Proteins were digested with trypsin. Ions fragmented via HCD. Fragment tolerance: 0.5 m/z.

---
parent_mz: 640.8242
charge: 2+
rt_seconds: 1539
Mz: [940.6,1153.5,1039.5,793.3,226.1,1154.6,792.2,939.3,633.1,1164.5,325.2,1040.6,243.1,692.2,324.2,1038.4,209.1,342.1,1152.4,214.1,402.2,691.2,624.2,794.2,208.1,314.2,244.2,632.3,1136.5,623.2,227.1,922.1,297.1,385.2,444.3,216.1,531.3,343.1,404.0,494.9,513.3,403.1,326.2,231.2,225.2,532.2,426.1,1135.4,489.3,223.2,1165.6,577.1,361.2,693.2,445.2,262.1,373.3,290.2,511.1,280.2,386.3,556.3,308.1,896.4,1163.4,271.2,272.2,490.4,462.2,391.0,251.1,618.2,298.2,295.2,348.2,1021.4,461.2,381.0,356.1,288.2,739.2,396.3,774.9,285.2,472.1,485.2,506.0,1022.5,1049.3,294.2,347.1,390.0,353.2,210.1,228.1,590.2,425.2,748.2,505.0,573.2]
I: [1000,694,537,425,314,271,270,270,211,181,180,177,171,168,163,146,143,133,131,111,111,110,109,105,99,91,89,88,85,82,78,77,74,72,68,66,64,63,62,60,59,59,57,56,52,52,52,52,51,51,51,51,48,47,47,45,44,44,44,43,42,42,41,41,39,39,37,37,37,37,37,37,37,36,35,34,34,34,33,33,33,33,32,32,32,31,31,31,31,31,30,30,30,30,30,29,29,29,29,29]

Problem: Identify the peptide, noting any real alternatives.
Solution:
* KNVFTC(+57.02)ENIR (0.99)

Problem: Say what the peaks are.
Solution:
y2	288.2
y3	402.2
y4	531.3
y5	691.2
y6	792.2
y7	939.3
y8	1038.4
y9	1152.4
b2	243.1
b3	342.1
b4	489.3
b5	590.2
y9-NH3	1135.4
b2-NH3	226.1
b3-H2O	324.2
b4-NH3	472.1
b5-NH3	573.2
a3	314.2

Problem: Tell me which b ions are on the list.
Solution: b2, b3, b4 and b5.

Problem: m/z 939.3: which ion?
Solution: The m/z 939.3 peak is y7, meaning the last 7 residues (FTCENIR), charge 1+.

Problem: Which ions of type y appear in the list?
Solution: y2, y3, y4, y5, y6, y7, y8 and y9.

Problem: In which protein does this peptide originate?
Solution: Isochorismatase (dhbB, P45743), residues 227 to 236.